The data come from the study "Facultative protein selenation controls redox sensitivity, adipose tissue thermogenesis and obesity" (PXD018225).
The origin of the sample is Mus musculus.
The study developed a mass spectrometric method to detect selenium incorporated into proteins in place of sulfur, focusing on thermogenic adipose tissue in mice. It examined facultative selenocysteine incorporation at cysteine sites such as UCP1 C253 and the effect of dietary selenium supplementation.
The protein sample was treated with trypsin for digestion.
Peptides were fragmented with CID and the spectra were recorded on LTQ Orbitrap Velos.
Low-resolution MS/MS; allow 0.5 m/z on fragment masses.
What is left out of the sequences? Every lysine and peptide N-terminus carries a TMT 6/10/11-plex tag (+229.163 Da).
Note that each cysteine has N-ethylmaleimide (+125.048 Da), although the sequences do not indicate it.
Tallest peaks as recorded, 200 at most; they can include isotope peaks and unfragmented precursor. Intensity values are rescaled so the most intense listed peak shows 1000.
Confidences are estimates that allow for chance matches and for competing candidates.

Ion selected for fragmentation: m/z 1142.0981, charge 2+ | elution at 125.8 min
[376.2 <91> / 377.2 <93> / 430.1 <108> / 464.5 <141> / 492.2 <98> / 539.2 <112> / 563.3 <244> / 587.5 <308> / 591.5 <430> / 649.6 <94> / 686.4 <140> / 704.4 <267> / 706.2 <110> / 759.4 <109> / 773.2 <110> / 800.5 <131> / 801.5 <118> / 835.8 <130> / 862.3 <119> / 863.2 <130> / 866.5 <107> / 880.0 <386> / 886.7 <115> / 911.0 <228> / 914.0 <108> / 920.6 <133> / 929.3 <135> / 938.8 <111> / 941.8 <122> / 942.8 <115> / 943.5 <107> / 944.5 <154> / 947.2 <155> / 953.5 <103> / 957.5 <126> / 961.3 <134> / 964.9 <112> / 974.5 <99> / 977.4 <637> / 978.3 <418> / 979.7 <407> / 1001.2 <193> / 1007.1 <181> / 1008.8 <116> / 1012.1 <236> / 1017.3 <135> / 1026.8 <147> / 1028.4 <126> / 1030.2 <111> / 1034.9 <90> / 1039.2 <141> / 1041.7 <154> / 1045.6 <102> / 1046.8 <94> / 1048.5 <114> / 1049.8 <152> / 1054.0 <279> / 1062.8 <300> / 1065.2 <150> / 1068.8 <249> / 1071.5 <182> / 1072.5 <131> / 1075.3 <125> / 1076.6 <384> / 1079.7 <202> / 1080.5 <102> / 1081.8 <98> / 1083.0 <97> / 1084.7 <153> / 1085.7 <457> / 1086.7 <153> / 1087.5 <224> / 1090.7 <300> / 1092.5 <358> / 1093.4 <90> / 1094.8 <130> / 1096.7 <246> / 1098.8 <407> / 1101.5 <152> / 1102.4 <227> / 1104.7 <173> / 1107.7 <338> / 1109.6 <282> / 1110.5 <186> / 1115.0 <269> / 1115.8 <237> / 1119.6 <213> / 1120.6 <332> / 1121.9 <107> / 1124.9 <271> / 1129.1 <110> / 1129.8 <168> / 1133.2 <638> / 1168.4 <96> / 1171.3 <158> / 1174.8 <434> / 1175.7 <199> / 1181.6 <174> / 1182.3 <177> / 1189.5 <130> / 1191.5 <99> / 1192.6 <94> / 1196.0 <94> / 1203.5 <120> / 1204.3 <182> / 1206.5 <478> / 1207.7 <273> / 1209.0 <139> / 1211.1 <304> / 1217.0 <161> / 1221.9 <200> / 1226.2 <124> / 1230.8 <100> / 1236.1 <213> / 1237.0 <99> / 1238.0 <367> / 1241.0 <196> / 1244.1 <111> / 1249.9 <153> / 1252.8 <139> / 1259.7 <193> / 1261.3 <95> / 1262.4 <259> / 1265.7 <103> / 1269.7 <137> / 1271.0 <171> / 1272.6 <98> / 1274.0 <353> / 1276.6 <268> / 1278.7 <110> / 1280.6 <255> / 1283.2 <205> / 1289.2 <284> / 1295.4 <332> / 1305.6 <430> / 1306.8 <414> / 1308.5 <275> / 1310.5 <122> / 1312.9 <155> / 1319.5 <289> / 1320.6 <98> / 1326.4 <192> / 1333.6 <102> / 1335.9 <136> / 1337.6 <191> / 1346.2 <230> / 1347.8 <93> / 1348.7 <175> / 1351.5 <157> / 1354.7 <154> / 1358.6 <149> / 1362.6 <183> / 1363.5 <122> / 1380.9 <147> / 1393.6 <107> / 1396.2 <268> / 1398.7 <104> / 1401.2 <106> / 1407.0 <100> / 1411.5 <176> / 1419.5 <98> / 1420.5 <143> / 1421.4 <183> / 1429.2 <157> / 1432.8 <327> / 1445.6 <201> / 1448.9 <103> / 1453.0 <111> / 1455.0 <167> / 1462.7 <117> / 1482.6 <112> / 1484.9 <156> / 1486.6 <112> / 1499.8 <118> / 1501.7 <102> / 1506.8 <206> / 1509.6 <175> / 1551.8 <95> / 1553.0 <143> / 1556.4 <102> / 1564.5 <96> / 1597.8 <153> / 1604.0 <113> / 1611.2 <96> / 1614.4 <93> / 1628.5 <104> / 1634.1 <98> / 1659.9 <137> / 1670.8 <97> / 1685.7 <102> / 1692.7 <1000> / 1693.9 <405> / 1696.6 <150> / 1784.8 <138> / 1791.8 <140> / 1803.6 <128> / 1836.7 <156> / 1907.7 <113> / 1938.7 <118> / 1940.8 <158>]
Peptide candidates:
  DFVPLYQDFENFYK 90%
Mods: only the fixed ones | Calculated monoisotopic mass: 2282.1665 Da | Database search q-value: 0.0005 | Protein match: Serine palmitoyltransferase 3 (Sptlc3, Q8BG54) | Position in protein: 102-115 | Protein's organism: Mus musculus | Observed mass: 2282.182 Da | Stretches of unproven order: D1-F2, P4-L5
Fragment assignments:
  376.2 y_1
  492.2 b_2
  539.2 y_2
  563.3 a_3
  591.5 b_3
  686.4 y_3
  800.5 y_4
  1076.6 y_6
  1092.5 b_7
  1093.4 b_7 13C
  1133.2 parent-H2O 2+
  1191.5 y_7
  1319.5 y_8
  1320.6 y_8 13C
  1337.6 b_9-NH3
  1354.7 b_9
  1482.6 y_9
  1597.8 b_11
  1692.7 y_11
  1693.9 y_11 13C
  1791.8 y_12